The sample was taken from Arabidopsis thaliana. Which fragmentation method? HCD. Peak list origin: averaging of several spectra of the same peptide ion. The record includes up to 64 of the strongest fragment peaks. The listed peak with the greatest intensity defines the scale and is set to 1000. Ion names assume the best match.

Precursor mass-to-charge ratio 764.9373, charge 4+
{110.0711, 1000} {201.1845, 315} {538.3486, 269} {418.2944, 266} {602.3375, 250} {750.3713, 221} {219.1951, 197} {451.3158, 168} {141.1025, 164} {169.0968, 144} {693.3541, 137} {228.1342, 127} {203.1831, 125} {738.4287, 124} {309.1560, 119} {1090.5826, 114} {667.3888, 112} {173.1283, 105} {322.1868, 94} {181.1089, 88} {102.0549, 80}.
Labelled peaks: imm E at 102.05, imm H at 110.07, int. PA-CO at 141.10, int. PA at 169.10, int. LN at 228.13, int. AHL at 322.19, b1 at 418.29, y1 at 451.32, y2 at 538.35, y3 at 667.39, b3 at 693.35, y4 at 738.43, b4 at 750.37, b7 at 1090.58
Call: [iTRAQ8plex]-IC[Carbamidomethyl]DGILNLLEAHLIPAASLAESK[iTRAQ8plex]
Confidence: very likely, 90%
Other possibilities: none
Molecular formula: C122[13C]14H230N34[15N]2O40S; Matched intensity: 72%; Backbone bonds with an ion: 8 of 22; Species: Arabidopsis thaliana